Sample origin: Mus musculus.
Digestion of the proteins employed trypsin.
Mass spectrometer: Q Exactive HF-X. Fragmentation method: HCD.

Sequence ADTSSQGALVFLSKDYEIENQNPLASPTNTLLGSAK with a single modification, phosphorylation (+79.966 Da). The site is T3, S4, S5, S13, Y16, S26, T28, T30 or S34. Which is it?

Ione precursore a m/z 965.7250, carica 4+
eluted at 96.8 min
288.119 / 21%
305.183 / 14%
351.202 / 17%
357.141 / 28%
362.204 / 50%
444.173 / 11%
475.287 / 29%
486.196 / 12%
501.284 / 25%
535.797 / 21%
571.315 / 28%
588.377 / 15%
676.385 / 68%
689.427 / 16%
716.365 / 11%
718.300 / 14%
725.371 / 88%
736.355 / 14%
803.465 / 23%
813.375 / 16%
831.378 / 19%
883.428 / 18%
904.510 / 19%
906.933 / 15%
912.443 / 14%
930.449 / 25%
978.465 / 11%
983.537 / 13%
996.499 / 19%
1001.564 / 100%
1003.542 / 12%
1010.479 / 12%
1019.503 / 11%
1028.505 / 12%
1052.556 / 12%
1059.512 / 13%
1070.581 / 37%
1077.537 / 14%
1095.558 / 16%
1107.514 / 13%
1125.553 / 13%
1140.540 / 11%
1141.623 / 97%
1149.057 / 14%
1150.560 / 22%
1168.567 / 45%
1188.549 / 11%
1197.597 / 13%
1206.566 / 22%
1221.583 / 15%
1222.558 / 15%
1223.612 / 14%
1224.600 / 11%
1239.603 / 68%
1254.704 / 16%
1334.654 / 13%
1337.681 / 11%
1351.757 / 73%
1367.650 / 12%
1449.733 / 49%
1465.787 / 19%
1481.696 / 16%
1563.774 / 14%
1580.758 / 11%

The site is S26, and the peptide is written ADTSSQGALVFLSKDYEIENQNPLAS(+79.97)PTNTLLGSAK. With the modification on S26 there is a fit to y10²⁺ at 501.284, y9 at 904.510 and y10 at 1001.564; with it on T28 there is not. Evidence: y10²⁺ at 501.284, y8 at 803.465 and y10 at 1001.564. Fits S26. Does not fit T30. The assignment to S26 agrees with y4 at 362.204, y5 at 475.287 and y10 at 1001.564, while the assignment to S34 does not.

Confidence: 0.99
Fragment annotation: 305.183 -> y3, 362.204 -> y4, 475.287 -> y5, 588.377 -> y6, 689.427 -> y7, 803.465 -> y8, 904.510 -> y9, 1001.564 -> y10, 501.284 -> y10²⁺, 1168.567 -> y11, 1239.603 -> y12, 1449.733 -> y14, 725.371 -> y14²⁺, 1563.774 -> y15, 288.119 -> b3, 718.300 -> b8, 831.378 -> b9, 930.449 -> b10, 1077.537 -> b11, 906.933 -> b17²⁺, 1149.057 -> b21²⁺, 983.537 -> y10-H2O, 1070.581 -> y11-H3PO4, 1150.560 -> y11-H2O, 535.797 -> y11-H3PO4²⁺, 1141.623 -> y12-H3PO4, 1221.583 -> y12-H2O, 1222.558 -> y12-NH3, 571.315 -> y12-H3PO4²⁺, 1254.704 -> y13-H3PO4, 1334.654 -> y13-H2O, 1351.757 -> y14-H3PO4, 676.385 -> y14-H3PO4²⁺, 716.365 -> y14-H2O²⁺, 1465.787 -> y15-H3PO4, 357.141 -> b4-H2O, 444.173 -> b5-H2O, 813.375 -> b9-H2O, 912.443 -> b10-H2O, 1059.512 -> b11-H2O, 1019.503 -> b19-NH3²⁺, 1140.540 -> b21-NH3²⁺, 486.196 -> int ENQN